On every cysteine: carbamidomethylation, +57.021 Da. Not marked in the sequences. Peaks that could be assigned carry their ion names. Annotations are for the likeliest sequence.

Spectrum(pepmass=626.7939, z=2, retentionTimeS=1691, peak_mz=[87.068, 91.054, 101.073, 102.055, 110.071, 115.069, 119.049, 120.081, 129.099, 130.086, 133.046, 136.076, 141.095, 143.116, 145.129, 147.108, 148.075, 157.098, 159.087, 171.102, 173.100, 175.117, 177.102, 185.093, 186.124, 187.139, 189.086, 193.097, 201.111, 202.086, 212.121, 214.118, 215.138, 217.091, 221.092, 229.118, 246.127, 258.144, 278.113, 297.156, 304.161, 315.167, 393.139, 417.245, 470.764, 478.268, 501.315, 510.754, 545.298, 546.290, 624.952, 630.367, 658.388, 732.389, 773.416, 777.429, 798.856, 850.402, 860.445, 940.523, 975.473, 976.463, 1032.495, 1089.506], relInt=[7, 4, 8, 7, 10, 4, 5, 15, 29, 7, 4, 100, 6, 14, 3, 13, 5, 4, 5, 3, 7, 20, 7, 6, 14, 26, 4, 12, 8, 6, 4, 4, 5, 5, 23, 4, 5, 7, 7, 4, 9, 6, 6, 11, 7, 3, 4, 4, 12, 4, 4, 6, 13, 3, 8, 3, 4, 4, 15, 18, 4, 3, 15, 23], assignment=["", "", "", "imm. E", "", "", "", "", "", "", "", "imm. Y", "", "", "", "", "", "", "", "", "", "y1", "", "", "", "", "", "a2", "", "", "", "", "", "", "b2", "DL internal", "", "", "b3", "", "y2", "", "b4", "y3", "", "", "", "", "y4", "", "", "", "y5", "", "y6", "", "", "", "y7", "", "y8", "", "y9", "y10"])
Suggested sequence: YGGDSDLQLER, probability 0.99
Modified residues: none
Calculated monoisotopic mass: 1251.5731 Da
Mass error: +0.1 ppm
Share of listed intensity explained: 47%
Backbone bonds with an ion: 10 of 10
Precursor neutral mass: 1251.573 Da

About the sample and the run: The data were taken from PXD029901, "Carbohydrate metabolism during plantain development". The sample was obtained from Musa AAB Group. Protease used: trypsin. The mass spectrometer was Q Exactive.